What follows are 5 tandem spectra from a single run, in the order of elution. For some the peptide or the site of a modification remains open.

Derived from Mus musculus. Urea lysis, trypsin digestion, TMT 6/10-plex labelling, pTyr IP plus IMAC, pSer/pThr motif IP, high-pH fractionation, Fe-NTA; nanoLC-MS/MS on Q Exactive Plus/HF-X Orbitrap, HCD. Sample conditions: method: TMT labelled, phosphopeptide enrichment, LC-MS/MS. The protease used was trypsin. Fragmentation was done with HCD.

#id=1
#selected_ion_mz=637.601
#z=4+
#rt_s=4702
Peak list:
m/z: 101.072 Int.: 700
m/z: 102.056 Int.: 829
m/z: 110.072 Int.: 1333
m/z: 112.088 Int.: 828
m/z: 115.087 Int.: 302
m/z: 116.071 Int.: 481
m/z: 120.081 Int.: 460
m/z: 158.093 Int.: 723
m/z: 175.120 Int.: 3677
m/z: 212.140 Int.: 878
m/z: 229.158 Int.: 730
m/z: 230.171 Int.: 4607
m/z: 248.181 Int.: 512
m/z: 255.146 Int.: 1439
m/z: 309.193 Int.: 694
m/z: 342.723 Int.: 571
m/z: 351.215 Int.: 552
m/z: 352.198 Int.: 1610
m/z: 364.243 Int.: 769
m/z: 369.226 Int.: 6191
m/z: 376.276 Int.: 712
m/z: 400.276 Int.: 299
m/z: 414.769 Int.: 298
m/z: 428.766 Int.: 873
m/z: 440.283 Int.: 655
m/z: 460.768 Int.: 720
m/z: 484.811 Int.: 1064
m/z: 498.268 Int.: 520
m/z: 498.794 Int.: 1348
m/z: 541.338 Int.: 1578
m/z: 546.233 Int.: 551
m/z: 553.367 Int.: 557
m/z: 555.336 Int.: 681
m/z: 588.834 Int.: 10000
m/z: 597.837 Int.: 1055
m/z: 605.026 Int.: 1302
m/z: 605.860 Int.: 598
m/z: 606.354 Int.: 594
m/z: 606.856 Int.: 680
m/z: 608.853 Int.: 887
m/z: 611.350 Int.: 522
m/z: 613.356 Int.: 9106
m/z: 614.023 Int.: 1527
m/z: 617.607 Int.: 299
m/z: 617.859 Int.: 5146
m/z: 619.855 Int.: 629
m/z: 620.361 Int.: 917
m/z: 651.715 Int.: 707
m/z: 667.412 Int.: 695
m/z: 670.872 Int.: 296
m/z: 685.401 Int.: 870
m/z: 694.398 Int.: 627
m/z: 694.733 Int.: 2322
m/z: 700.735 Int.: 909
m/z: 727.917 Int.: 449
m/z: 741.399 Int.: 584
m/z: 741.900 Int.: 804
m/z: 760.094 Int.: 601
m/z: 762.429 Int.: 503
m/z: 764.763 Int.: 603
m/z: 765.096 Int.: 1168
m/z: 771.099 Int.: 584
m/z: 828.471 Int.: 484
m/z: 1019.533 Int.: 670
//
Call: [TMT6plex]-ARLNATAS[Phospho]LEQDK[TMT6plex]IEPPR (confidence 90%); [TMT6plex]-ARLNAT[Phospho]ASLEQDK[TMT6plex]IEPPR (confidence 10%)
Positional isomers that this scan does not fully resolve.
Taxon: Mus musculus
Peak annotations, taking the likeliest candidate:
m/z 101.07: Imm-Q
m/z 102.06: Imm-E
m/z 112.09: Imm-R-NH3
m/z 158.09: y1-NH3
m/z 175.12: y1
m/z 229.16: b2++
m/z 230.17: whole tag
m/z 255.15: y2-NH3
m/z 342.72: b4++
m/z 351.22: y3-H2O
m/z 352.20: y3-NH3
m/z 369.23: y3
m/z 428.77: b6++
m/z 440.28: b2-NH3
m/z 484.81: y6++
m/z 498.27: y4
m/z 498.79: b8-H3PO4++
m/z 553.37: b3-NH3
m/z 555.34: b9-H3PO4++
m/z 597.84: y8-NH3++
m/z 606.35: y8++
m/z 606.86: y8++ M+1
m/z 611.35: y5
m/z 619.86: b10-H3PO4++
m/z 620.36: b10-H3PO4++ M+1
m/z 667.41: b4-NH3
m/z 670.87: y9++
m/z 741.40: b12-H3PO4++
m/z 741.90: b12-H3PO4++ M+1

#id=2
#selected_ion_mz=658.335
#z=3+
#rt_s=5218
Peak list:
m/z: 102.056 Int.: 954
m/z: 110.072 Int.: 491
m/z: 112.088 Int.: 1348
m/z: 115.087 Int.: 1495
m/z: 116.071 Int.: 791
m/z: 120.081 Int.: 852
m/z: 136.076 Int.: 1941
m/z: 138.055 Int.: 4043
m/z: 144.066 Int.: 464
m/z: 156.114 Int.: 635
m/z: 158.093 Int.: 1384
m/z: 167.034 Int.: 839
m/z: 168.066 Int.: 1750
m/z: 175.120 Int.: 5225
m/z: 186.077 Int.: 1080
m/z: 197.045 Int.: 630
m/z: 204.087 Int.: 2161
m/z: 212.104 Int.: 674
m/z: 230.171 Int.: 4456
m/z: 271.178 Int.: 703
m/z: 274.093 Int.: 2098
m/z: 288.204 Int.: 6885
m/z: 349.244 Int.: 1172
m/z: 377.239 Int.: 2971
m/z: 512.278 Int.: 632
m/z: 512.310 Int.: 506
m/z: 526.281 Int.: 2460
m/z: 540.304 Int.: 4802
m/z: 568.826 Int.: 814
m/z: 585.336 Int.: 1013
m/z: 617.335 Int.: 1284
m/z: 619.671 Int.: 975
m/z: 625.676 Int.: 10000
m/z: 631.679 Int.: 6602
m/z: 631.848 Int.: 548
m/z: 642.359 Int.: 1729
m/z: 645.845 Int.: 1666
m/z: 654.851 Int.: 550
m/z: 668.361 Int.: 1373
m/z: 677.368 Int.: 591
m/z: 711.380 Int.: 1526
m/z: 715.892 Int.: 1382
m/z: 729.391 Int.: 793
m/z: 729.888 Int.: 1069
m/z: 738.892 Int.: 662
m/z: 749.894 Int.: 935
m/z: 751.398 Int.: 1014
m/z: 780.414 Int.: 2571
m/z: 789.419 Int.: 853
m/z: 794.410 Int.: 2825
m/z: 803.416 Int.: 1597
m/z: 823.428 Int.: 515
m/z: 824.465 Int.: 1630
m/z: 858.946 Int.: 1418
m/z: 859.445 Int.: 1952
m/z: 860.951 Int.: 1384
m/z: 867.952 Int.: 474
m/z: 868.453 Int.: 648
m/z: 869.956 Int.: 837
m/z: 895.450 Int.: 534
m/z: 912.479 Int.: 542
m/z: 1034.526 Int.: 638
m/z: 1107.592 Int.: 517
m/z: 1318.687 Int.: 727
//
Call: [TMT6plex]-FYPNSGRLS[Phospho]GPAELR (confidence 99%)
Taxon: Mus musculus
Peak annotations:
m/z 102.06: Imm-E
m/z 112.09: Imm-R-NH3
m/z 120.08: Imm-F
m/z 136.08: Imm-Y
m/z 158.09: y1-NH3
m/z 175.12: y1
m/z 212.10: internal PN
m/z 230.17: whole tag
m/z 271.18: y2-NH3
m/z 288.20: y2
m/z 349.24: a1
m/z 377.24: b1
m/z 512.31: a2
m/z 526.28: b7++
m/z 540.30: b2
m/z 585.34: y5
m/z 617.34: b9-H3PO4++
m/z 625.68: precursor-H3PO4+++
m/z 642.36: y6
m/z 645.85: b10-H3PO4++
m/z 668.36: y13-H3PO4++
m/z 711.38: y7-H3PO4
m/z 729.89: b12-H3PO4++
m/z 749.89: y14-H3PO4++
m/z 751.40: b4
m/z 794.41: b13-H3PO4++
m/z 824.47: y8-H3PO4
m/z 895.45: b6
m/z 1034.53: b7-NH3

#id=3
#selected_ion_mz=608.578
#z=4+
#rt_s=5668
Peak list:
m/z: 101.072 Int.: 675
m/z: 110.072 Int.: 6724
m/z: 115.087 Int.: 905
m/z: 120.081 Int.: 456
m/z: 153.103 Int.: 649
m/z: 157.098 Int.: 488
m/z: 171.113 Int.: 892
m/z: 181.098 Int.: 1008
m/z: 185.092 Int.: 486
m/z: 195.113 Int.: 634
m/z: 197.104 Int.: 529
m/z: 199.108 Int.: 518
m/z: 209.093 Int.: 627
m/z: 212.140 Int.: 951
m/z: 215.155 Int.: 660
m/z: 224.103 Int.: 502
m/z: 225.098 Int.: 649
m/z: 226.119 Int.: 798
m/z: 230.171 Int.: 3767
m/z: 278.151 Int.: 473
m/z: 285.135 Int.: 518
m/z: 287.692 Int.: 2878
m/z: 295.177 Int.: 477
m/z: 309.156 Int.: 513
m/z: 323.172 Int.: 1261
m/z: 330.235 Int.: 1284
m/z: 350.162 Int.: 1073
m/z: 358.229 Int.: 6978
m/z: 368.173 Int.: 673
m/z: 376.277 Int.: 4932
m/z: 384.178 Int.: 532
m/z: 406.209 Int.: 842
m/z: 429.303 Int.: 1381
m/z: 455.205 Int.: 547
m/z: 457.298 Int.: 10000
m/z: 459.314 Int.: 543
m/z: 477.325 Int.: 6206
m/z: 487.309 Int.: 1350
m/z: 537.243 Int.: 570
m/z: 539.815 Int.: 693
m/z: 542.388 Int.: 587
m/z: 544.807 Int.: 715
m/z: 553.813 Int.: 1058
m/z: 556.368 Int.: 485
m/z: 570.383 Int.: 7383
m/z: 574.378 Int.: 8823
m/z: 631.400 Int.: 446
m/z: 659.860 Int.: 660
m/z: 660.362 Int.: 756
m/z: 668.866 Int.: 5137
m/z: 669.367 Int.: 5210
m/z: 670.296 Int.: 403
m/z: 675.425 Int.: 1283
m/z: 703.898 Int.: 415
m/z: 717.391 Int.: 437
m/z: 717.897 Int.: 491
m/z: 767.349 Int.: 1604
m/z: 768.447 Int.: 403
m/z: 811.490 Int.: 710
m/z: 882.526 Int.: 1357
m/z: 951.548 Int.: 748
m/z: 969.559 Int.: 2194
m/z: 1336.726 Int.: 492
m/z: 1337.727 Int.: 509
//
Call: [TMT6plex]-QVLPSGASHFT[Phospho]PPQTPTK[TMT6plex] (confidence 98%)
Taxon: Mus musculus
Peak annotations:
m/z 101.07: Imm-Q
m/z 110.07: Imm-H
m/z 120.08: Imm-F
m/z 157.10: internal PS-CO
m/z 171.11: internal TP-CO
m/z 181.10: internal TP-H2O
m/z 185.09: internal PS
m/z 195.11: internal PP
m/z 197.10: internal SH-CO
m/z 199.11: internal TP
m/z 225.10: internal SH
m/z 226.12: internal PQ
m/z 230.17: whole tag
m/z 285.14: internal HF
m/z 287.69: y3++
m/z 323.17: internal PPQ
m/z 330.24: a1
m/z 358.23: b1
m/z 376.28: y1
m/z 429.30: a2
m/z 457.30: b2
m/z 459.31: y2-H2O
m/z 477.33: y2
m/z 537.24: internal PSGASH
m/z 542.39: a3
m/z 544.81: b9-H2O++
m/z 553.81: b9++
m/z 556.37: y3-H2O
m/z 570.38: b3
m/z 574.38: y3
m/z 668.87: b11-H3PO4++
m/z 669.37: b11-H3PO4++ M+1
m/z 675.43: y4
m/z 717.39: b12-H3PO4++
m/z 717.90: b12-H3PO4++ M+1
m/z 811.49: b6
m/z 882.53: b7
m/z 951.55: b8-H2O
m/z 969.56: b8
m/z 1336.73: b11-H3PO4
m/z 1337.73: b11-H3PO4 M+1

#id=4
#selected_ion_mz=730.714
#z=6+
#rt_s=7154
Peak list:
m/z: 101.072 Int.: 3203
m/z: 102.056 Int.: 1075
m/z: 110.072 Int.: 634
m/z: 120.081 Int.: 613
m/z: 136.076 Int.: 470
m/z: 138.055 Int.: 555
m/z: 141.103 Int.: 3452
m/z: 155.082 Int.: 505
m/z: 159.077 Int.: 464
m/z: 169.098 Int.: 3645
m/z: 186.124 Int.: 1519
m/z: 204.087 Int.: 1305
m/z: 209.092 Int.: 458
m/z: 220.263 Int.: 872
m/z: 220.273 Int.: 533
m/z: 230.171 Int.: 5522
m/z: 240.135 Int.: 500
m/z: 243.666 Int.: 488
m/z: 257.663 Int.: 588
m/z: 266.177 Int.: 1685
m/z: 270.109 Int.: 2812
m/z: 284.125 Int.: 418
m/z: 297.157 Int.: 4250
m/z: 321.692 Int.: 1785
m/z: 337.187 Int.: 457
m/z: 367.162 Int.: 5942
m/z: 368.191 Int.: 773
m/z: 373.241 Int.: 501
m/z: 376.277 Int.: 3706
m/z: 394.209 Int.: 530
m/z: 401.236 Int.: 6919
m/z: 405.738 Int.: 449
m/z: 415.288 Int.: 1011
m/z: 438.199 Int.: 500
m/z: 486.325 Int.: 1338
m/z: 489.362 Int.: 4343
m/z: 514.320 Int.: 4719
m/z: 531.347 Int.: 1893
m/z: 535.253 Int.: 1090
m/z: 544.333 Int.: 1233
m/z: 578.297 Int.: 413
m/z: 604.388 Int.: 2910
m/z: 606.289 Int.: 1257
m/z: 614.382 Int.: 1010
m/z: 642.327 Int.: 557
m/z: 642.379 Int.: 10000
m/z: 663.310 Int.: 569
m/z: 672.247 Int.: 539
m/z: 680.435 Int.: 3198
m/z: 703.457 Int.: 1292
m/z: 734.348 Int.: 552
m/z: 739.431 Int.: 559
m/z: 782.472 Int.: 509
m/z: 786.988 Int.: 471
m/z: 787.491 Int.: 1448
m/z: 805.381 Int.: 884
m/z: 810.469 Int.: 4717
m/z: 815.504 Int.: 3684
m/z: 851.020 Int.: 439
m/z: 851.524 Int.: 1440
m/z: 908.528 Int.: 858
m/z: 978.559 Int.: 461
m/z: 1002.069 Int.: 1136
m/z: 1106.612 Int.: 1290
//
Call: [TMT6plex]-GNLQPAPAQPPGDPAAQAS[Phospho]VSNGEDAGGGVGK[TMT6plex]ELVDLK[TMT6plex] (confidence 45%); [TMT6plex]-GNLQPAPAQPPGDPAAQASVS[Phospho]NGEDAGGGVGK[TMT6plex]ELVDLK[TMT6plex] (confidence 45%)
Positional isomers that this scan does not fully resolve.
Taxon: Mus musculus
Peak annotations, taking the likeliest candidate:
m/z 101.07: Imm-Q
m/z 102.06: Imm-E
m/z 141.10: internal PA-CO
m/z 155.08: internal PG
m/z 169.10: internal PA
m/z 230.17: whole tag
m/z 240.14: internal APA
m/z 270.11: internal PGD
m/z 284.13: internal DPA
m/z 297.16: internal QPA
m/z 337.19: internal PAPA
m/z 367.16: internal PPGD
m/z 368.19: internal APAQ
m/z 373.24: a2
m/z 376.28: y1
m/z 394.21: internal QPAP
m/z 401.24: b2
m/z 415.29: internal GK[TMT6plex]
m/z 438.20: internal PGDPA
m/z 486.33: a3
m/z 489.36: y2
m/z 514.32: b3
m/z 535.25: internal PPGDPA
m/z 544.33: internal GK[TMT6plex]E
m/z 604.39: y3
m/z 614.38: a4
m/z 642.38: b4
m/z 680.44: y8++
m/z 703.46: y4
m/z 739.43: b5
m/z 782.47: a6
m/z 786.99: y11++
m/z 810.47: b6
m/z 815.50: y12++
m/z 851.02: y13++
m/z 908.53: y14++
m/z 978.56: b8
m/z 1106.61: b9

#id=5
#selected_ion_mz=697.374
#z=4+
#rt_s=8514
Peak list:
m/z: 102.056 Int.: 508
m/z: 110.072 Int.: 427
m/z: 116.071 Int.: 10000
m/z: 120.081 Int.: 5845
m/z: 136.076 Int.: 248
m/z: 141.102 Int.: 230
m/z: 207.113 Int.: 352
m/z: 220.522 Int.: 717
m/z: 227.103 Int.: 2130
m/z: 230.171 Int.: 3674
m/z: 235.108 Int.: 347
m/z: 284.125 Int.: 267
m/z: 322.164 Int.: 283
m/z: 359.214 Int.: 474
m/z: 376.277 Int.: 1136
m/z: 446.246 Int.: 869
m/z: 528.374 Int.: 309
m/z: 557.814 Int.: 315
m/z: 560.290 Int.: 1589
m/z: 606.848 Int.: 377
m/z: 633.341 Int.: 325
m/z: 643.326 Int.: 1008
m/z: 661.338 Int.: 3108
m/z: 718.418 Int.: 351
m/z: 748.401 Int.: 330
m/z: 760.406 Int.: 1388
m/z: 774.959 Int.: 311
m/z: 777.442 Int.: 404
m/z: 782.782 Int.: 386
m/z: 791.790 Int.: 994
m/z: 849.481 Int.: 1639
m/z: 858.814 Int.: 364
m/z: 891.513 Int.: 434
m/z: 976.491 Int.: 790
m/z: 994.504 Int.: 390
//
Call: [TMT6plex]-ESNTVFSFLGLK[TMT6plex]PRPAS[Phospho]TAEP (confidence 50%); [TMT6plex]-ESNTVFSFLGLK[TMT6plex]PRPAST[Phospho]AEP (confidence 30%); [TMT6plex]-ESNTVFS[Phospho]FLGLK[TMT6plex]PRPASTAEP (confidence 5%)
Positional isomers that this scan does not fully resolve.
Taxon: Mus musculus
Peak annotations, taking the likeliest candidate:
m/z 102.06: Imm-E
m/z 116.07: y1
m/z 120.08: Imm-F
m/z 207.11: internal FS-CO
m/z 227.10: y2-H2O
m/z 230.17: whole tag
m/z 235.11: internal FS
m/z 359.21: b1
m/z 446.25: b2
m/z 528.37: internal GLK[TMT6plex]
m/z 560.29: b3
m/z 633.34: a4
m/z 643.33: b4-H2O
m/z 661.34: b4
m/z 760.41: b5
m/z 891.51: b12++
m/z 976.49: b7-H2O
m/z 994.50: b7